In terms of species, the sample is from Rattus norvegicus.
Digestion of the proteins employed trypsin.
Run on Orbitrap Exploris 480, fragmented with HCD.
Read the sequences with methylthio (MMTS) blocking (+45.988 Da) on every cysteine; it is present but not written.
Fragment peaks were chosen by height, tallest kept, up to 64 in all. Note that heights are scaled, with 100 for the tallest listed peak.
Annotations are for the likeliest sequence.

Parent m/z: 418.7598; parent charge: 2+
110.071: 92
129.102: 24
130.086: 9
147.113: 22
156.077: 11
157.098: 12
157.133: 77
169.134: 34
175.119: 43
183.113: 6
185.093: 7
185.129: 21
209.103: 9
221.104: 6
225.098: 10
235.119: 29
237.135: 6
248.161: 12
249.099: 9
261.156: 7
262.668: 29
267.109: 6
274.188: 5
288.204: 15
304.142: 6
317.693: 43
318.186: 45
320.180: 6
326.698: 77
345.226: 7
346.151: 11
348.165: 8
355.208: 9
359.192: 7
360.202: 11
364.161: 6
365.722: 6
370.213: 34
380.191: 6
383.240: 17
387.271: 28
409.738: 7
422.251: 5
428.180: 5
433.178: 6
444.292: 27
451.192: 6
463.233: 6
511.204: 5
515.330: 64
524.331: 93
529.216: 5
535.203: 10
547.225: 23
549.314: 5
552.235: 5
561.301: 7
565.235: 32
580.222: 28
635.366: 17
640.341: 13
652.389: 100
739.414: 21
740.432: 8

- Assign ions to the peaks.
  imm. H: 110.071
a2: 157.133
y1: 175.119
b2: 185.129
int. HV: 237.135
y4++: 262.668
y2: 288.204
y5-NH3++: 318.186
y5++: 326.698
y6++: 383.240
y3: 387.271
y4: 524.331
b5: 549.314
y5-NH3: 635.366
y5: 652.389

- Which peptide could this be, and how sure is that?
  ALQHVIR (0.99)